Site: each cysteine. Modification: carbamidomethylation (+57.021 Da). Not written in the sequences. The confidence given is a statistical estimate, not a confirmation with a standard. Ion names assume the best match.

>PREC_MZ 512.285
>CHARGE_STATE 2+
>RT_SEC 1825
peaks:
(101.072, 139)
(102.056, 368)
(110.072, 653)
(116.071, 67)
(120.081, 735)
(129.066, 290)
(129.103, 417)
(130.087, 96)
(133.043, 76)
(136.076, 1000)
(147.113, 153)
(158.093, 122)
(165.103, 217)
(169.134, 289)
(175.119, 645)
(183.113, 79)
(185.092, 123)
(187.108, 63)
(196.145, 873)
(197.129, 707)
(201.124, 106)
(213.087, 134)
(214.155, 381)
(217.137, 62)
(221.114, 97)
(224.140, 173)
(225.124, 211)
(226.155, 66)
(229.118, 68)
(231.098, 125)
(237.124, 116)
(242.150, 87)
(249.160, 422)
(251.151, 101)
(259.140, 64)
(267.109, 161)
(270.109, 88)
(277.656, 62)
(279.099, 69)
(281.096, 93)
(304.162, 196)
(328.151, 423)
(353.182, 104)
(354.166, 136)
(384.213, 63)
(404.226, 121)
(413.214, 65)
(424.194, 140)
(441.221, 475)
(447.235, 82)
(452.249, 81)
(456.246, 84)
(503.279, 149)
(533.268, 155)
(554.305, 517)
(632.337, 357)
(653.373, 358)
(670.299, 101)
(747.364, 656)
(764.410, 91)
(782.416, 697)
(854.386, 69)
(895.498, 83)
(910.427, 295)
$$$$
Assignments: y1+ +R = 175.119, y2+ +E = 304.162, y3+ +H = 441.221, y4+ +L = 554.305, y4++ = 277.656, y5+ +V = 653.373, y6+ +E = 782.416, y7+ +I = 895.498, b2+ +QI = 242.150, y1-NH3+ = 158.093, y3-NH3+ = 424.194, y6-H2O+ = 764.410, b2-H2O+ = 224.140, b2-NH3+ = 225.124, b3-H2O+ = 353.182, b3-NH3+ = 354.166, b4-H2O+ = 452.249, a1+ = 101.072, a2+ = 214.155, precursor-H2O++ = 503.279, imm E = 102.056, imm H = 110.072
Candidates, best first:
- QIEVLHER (0.99)
PTMs: none; Backbone bonds with an ion: 7 of 7; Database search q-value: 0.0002; Measured neutral mass: 1022.555 Da; Order not fixed by the main ion series: none

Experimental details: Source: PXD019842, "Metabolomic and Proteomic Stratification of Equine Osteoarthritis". Material from Equus caballus was analysed. Sample details: material: synovial fluid; extract: ProteoMiner depleted. Digested with trypsin. MS instrument: Q Exactive.